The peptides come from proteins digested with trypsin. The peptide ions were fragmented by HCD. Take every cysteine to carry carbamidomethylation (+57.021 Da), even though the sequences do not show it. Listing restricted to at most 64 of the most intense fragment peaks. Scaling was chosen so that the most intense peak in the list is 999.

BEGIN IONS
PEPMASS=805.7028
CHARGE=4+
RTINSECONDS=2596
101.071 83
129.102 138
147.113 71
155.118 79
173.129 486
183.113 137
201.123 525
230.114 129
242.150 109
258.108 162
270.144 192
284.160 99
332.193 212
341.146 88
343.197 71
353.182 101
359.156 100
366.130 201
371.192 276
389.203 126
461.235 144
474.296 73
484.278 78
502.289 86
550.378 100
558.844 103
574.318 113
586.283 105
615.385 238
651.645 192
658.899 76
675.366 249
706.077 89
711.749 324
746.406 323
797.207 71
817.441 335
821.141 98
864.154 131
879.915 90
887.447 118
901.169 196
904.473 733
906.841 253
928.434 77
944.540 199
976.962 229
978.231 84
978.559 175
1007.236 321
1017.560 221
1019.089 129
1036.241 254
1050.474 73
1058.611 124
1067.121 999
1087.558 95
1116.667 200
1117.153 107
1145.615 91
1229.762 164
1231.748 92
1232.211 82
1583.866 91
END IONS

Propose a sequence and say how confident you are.
LSSTLQETQVPPVKKPIVEQLSAATIEGQK
Confidence: 0.99

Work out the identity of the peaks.
147.113 is y1; 332.193 is y3; 461.235 is y4; 574.318 is y5; 675.366 is y6; 746.406 is y7; 817.441 is y8; 904.473 is y9; 1017.560 is y10; 1145.615 is y11; 1583.866 is y15; 1067.121 is y20++; 711.749 is y20+++; 821.141 is y23+++; 864.154 is y24+++; 906.841 is y25+++; 944.540 is y26+++; 1007.236 is y28+++; 1036.241 is y29+++; 201.123 is b2; 389.203 is b4; 502.289 is b5; 1087.558 is b10; 129.102 is y1-H2O; 887.447 is y9-NH3; 1058.611 is y20-NH3++; 183.113 is b2-H2O; 270.144 is b3-H2O; 371.192 is b4-H2O; 484.278 is b5-H2O; 173.129 is a2; 474.296 is a5; 230.114 is int(TQ); 242.150 is int(LQ); 258.108 is int(QE); 341.146 is int(QET-H2O); 343.197 is int(TLQ); 359.156 is int(QET); 101.071 is Q immonium

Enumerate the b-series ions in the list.
b2, b4, b5 and b10.